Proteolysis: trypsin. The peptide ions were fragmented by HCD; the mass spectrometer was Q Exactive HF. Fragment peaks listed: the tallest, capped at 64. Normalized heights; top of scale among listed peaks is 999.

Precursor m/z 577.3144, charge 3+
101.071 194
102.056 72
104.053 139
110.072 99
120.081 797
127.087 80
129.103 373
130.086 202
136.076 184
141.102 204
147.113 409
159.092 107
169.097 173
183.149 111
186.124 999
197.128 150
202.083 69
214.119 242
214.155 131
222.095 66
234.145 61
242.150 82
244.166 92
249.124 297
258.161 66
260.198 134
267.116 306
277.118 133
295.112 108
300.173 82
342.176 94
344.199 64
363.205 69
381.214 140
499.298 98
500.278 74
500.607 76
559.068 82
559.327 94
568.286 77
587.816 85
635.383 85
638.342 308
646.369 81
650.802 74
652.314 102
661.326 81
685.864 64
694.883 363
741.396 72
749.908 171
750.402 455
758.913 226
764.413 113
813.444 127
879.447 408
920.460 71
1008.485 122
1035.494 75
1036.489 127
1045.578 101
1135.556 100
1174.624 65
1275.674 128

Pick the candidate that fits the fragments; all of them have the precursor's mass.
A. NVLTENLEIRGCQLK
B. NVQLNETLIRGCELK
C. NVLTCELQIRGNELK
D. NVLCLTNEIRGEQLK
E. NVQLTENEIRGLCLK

Answer: E (NVQLTENEIRGLCLK). Matched b and y fragment ions: 4 for A, 8 for B, 4 for C, 4 for D and 12 for E.

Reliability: 0.99
Assigned peaks: Imm-Q at 101.071 | Imm-E at 102.056 | y1-H2O at 129.103 | y1-NH3 at 130.086 | y1 at 147.113 | a2 at 186.124 | b2 at 214.119 | y2 at 260.198 | b3 at 342.176 | y3 at 363.205 | y10++ at 587.816 | y11++ at 638.342 | y12++ at 694.883 | y13-H2O++ at 749.908 | y13-NH3++ at 750.402 | y13++ at 758.913 | y9 at 1045.578 | y10 at 1174.624 | y11 at 1275.674